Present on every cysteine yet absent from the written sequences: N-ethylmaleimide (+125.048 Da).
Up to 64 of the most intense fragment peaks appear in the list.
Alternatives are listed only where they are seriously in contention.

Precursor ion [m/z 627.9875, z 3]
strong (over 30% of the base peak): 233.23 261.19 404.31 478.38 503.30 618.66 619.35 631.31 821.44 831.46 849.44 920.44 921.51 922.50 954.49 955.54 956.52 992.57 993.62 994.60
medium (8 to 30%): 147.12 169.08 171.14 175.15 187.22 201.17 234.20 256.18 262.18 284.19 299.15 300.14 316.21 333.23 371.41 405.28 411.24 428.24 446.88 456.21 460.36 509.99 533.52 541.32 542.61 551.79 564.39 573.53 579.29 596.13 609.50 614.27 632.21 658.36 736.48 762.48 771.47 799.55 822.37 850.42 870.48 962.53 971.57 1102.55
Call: (ac)-LQHVEDGVLSMQVASAR [about even, 50%]; or another sequence or form [about even, 50%]
Precursor neutral mass: 1880.941 Da
Fragment annotation: 175.15 -> y1, 333.23 -> y3, 404.31 -> y4, 503.30 -> y5, 631.31 -> y6, 762.48 -> y7, 849.44 -> y8, 962.53 -> y9, 284.19 -> b2, 821.44 -> b7, 411.24 -> b7(2+), 920.44 -> b8, 614.27 -> y6-17, 1102.55 -> b10-18, 256.18 -> a2, 632.21 -> y6 M+1, 822.37 -> b7 M+1, 850.42 -> y8 M+1, 921.51 -> b8 M+1

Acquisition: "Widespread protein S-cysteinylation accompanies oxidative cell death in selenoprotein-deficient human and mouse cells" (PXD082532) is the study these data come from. Species in the dataset: Homo sapiens and Mus musculus. In situ TCA precipitation, lysis with NEM thiol blocking, acetone re-precipitation, in-gel trypsin digestion; C18 nanoLC 130-min gradient, Orbitrap Fusion Lumos with FAIMS (-40/-55/-70 V), DDA with HCD and ion-trap MS2. Sample details: extract: in-gel tryptic digest. The protein sample was treated with trypsin for digestion. The peptide ions were fragmented by HCD; the mass spectrometer was Orbitrap Fusion Lumos. Fragment tolerance: 0.5 m/z.